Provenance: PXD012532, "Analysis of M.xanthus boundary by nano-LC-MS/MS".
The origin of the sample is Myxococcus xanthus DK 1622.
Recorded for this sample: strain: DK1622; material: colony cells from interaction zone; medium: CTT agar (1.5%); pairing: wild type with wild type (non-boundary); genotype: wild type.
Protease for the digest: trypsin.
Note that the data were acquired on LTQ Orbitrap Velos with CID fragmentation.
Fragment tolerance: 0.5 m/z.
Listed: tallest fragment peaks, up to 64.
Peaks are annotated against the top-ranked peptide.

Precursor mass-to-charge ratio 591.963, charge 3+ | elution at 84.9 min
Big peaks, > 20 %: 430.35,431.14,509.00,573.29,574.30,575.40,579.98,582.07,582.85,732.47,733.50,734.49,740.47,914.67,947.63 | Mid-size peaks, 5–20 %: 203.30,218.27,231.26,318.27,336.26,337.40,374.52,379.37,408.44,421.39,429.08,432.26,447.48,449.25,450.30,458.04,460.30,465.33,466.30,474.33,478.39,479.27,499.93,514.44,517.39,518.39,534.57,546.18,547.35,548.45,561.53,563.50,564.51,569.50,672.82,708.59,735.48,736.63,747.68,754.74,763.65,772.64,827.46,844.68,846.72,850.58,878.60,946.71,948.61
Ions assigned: 203.30 (a2 or b4^2) | 218.27 (y2) | 231.26 (b2) | 318.27 (b3) | 374.52 (b8^2) | 430.35 (y4) | 458.04 (y8^2) | 474.33 (b10^2) | 478.39 (a5) | 509.00 (b11-H2O^2) | 514.44 (y9^2) | 740.47 (y6) | 772.64 (y15^2) | 827.46 (y7) | 914.67 (y8) | 947.63 (b10) | 948.61 (b10+i)
Suggested sequence: MVSSTVAALSSFYPDAK (confident)
Elemental formula: C79H124N18O26S | Theoretical neutral mass: 1772.8655 Da | Explained intensity: 25% | Cleavages seen: 8 of 16 | Protein match: Citrate synthase (gltA, Q1D6L0) | Protein positions: 137-153 | Protein's organism: Myxococcus xanthus | Order not shown by the fragments: M1-V2, S4-A8, F12-Y13, P14-D15, A16-K17